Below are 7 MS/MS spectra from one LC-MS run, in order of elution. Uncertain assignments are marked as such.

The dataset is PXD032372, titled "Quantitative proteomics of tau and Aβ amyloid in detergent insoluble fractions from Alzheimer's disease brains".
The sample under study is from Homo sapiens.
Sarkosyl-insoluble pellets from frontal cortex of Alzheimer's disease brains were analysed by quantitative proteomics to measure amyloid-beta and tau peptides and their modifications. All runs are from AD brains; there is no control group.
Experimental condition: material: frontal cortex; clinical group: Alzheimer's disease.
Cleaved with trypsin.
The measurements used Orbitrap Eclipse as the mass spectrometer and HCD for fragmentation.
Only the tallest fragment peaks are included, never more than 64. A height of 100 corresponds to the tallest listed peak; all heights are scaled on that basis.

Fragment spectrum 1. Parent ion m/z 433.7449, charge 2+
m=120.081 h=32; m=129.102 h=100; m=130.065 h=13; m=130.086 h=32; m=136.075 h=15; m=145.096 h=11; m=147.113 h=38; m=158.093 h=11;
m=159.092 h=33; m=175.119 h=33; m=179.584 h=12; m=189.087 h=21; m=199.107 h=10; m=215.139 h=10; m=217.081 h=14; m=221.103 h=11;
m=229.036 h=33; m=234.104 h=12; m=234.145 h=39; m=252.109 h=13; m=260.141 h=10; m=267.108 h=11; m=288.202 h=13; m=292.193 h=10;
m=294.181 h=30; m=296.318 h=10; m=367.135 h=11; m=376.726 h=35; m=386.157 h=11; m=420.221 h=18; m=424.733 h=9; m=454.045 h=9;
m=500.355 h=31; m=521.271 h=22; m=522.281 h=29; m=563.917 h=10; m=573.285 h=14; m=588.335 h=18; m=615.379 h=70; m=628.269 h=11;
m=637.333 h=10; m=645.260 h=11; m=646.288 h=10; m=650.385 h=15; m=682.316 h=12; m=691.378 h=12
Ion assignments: no assignments
Call: no peptide assigned

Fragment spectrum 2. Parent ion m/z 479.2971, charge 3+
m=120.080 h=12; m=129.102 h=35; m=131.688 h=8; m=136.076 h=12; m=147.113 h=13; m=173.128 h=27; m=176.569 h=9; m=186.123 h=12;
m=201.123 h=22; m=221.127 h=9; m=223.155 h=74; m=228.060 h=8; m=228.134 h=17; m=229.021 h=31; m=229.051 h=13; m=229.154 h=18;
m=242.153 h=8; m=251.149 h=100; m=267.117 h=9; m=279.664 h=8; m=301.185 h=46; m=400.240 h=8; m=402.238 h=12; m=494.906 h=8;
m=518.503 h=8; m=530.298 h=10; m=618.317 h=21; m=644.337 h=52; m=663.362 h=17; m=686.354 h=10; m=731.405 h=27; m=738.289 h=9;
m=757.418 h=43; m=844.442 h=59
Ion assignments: no assignments
Call: unassigned

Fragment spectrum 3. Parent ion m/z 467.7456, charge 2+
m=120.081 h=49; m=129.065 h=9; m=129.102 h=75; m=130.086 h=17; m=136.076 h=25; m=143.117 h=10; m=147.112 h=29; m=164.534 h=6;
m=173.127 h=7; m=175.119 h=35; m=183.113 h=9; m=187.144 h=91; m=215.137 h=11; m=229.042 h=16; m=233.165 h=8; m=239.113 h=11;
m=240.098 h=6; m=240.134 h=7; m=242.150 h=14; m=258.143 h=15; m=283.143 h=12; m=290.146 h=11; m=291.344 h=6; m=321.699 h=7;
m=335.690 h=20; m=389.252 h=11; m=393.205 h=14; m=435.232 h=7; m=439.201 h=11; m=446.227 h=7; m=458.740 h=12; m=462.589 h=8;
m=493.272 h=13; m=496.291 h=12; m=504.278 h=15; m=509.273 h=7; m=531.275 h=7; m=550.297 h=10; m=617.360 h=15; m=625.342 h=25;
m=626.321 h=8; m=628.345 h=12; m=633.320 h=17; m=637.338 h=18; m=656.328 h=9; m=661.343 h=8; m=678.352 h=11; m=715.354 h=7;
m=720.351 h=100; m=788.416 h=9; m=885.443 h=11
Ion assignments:
ion	m/z
y1	175.119
a2	187.144
b2	215.137
y3	389.252
parent-H2O++	458.740
y4	504.278
y5	633.320
y6	720.351
Call: TLSEDTIR
Conf.: good, 85%
Other possibilities: something else (speculative, 15%)
Modifications: none
Elemental formula: C38H67N11O16
Calculated mass: 933.4767 Da
Mass error: -0.1 ppm
Share of listed intensity explained: 33%

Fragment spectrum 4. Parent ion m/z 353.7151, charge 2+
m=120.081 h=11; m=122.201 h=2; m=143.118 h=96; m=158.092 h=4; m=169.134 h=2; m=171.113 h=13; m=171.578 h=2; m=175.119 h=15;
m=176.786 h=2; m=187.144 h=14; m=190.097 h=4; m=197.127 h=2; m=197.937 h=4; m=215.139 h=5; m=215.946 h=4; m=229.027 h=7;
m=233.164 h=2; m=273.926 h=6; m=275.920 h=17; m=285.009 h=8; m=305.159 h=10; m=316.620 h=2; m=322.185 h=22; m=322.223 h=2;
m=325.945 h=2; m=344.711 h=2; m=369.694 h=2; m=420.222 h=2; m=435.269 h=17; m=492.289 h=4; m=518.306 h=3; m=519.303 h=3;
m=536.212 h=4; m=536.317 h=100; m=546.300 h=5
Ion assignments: no assignments
Call: none found

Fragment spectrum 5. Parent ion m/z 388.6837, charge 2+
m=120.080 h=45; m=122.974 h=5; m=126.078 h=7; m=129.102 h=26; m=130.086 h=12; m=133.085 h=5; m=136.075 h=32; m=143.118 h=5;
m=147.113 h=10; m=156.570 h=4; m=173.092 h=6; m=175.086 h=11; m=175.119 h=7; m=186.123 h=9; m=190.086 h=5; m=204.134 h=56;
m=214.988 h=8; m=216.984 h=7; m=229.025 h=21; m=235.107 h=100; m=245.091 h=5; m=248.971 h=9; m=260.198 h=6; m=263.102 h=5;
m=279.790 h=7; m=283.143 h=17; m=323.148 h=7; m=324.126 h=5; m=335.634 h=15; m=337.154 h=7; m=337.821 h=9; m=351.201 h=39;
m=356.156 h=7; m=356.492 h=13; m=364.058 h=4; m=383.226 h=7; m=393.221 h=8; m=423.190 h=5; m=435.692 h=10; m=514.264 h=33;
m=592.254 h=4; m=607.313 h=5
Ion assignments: no assignments
Call: none found

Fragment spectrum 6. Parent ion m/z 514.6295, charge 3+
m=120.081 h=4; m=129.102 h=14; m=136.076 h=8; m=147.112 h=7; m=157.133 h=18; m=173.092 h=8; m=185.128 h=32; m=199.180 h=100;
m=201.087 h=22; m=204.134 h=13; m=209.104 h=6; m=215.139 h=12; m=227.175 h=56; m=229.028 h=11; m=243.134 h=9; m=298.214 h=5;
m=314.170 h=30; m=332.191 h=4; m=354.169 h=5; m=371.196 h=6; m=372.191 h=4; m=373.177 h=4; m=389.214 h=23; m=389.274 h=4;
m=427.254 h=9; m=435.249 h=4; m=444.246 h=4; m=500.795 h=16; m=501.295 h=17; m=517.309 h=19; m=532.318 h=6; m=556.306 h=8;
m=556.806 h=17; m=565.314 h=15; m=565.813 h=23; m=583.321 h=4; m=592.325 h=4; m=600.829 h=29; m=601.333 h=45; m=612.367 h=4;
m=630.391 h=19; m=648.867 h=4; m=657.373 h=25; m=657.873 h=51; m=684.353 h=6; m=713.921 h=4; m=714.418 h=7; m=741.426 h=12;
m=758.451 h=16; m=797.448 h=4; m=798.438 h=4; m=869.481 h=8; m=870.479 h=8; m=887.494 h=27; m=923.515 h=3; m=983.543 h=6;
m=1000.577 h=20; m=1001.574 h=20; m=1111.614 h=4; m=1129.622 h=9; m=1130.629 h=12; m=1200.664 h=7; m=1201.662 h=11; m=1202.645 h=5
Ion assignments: no assignments
Call: unidentified
Some peaks fit a peptide that may have been co-isolated: ILLAELEQLKGQGK [z=3] - y1 147.112, y2 204.134, b2 227.175, y3 332.191, y4 389.214, y5 517.309, y6 630.391, y7 758.451, y8 887.494, y9 1000.577, y10 1129.622, y11 1200.664

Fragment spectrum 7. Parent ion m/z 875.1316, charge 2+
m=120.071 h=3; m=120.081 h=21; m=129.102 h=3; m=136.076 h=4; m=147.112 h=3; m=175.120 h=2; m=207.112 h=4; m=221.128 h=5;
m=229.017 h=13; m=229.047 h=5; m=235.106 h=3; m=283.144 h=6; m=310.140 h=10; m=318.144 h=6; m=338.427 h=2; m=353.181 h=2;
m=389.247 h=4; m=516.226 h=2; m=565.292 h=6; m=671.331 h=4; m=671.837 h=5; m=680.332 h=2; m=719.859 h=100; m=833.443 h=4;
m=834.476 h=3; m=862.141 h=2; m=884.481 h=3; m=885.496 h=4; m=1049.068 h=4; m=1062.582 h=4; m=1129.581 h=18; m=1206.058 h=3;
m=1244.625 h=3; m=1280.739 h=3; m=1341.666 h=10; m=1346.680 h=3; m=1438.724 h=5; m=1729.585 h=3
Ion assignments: no assignments
Call: unidentified